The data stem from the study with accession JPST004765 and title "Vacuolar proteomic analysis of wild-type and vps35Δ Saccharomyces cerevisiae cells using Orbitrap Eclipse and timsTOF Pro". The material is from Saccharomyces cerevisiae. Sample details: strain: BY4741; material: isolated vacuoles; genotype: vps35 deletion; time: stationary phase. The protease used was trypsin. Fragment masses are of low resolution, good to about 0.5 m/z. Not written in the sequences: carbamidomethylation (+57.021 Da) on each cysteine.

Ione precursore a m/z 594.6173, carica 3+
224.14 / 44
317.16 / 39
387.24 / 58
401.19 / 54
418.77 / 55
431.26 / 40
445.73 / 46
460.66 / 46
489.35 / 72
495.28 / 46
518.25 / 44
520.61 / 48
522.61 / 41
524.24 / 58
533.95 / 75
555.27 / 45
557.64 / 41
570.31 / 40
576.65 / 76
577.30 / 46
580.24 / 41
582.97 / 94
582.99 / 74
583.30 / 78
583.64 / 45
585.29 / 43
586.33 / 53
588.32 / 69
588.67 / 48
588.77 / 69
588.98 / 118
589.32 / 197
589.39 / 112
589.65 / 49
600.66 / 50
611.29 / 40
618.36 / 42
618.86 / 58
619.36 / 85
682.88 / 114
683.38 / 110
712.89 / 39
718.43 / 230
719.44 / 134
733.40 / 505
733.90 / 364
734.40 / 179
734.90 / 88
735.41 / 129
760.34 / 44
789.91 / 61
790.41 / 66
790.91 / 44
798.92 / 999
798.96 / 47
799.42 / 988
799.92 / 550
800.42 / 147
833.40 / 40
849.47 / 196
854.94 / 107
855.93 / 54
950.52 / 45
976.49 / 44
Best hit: GQMTERETMETEVIK (confidence 99%)
Modifications: none
Chemical formula: C72H124N20O28S2
Theoretical neutral mass: 1780.8335 Da
Bonds covered: 8 of 14
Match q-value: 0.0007
From protein: Vacuolar protein sorting-associated protein 1 (VPS1, P21576)
Position in protein: 608-622
Taxon: Saccharomyces cerevisiae
Peptide ends: one end was not made by the enzyme
Assigned peaks:
- 589.32: y5
- 718.43: y6
- 849.47: y7
- 950.52: y8
- 618.36: y10 2+
- 682.88: y11 2+
- 733.40: y12 2+
- 798.92: y13 2+
- 317.16: b3
- 401.19: b4-NH3
- 719.44: y6 isotope